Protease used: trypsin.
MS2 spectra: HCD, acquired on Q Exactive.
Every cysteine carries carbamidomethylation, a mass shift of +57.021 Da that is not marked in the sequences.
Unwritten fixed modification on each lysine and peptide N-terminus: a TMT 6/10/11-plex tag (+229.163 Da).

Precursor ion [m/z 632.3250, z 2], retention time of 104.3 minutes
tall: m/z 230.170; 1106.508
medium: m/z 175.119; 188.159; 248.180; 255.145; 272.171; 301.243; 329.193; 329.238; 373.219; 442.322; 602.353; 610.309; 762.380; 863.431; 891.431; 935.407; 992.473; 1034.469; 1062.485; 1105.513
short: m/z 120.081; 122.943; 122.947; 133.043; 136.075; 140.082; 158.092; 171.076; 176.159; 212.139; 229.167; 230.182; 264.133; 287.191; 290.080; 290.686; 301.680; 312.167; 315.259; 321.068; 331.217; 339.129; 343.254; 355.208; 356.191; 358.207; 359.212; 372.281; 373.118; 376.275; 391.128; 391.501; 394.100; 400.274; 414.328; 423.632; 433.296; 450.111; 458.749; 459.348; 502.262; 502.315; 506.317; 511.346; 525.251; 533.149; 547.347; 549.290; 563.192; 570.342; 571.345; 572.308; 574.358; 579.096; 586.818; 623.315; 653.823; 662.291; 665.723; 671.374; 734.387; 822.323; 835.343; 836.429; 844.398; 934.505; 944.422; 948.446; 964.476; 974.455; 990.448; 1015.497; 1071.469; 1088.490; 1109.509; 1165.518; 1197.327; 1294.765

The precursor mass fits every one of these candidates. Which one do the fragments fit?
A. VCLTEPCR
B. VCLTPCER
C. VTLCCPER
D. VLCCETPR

D.

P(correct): 0.99
Interpreted peaks: 175.119 y1; 272.171 y2; 373.219 y3; 502.262 y4; 662.291 y5; 822.323 y6; 935.407 y7; 329.238 b1; 442.322 b2; 602.353 b3; 762.380 b4; 891.431 b5; 992.473 b6; 158.092 y1-NH3; 255.145 y2-NH3; 355.208 y3-H2O; 356.191 y3-NH3; 974.455 b6-H2O; 301.243 a1; 414.328 a2; 574.358 a3; 734.387 a4; 863.431 a5; 964.476 a6; 623.315 precursor-H2O++; 373.118 internal-CET-H2O; 391.128 internal-CET; 450.111 internal-CCE; 563.192 internal-LCCE; 133.043 imm. C(cam); 230.170 tag ion